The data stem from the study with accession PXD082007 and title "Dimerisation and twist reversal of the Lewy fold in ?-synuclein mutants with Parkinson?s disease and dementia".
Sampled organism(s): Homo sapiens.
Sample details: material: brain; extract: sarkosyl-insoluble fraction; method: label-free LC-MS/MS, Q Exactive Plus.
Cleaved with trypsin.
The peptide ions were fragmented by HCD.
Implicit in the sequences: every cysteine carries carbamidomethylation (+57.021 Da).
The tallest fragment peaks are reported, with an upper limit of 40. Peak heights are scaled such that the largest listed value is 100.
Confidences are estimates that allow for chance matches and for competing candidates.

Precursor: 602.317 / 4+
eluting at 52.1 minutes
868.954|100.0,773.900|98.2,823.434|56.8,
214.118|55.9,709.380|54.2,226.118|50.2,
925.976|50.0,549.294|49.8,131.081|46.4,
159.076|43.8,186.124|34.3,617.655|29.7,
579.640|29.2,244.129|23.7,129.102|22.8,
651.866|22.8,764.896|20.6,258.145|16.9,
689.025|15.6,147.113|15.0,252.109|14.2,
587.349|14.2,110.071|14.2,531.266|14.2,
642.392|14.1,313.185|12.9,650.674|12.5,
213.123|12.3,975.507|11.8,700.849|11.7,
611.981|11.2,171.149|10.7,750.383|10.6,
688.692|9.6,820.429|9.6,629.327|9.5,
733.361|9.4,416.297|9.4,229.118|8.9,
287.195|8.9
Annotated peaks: y1 = 147.113, y3 = 416.297, y5 = 642.392, y14^2 = 820.429, y15^2 = 868.954, y15^3 = 579.640, y16^2 = 925.976, y16^3 = 617.655, y17^2 = 975.507, y17^3 = 650.674, y18^3 = 688.692, b3 = 244.129, y1-H2O = 129.102, y5-NH3^2 = 313.185, b3-H2O = 226.118, b8-NH3 = 750.383, immonium H = 110.071, y18^3 13C = 689.025
Peptide candidates:
- GSVVNVNPTNTRAHSETPEIRK (90%)
Modifications: none; Monoisotopic mass: 2405.2411 Da; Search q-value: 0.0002; Neutral mass: 2405.239 Da; Residues whose order the peaks leave open: G1-V3, T9-T17, P18-E19, I20-R21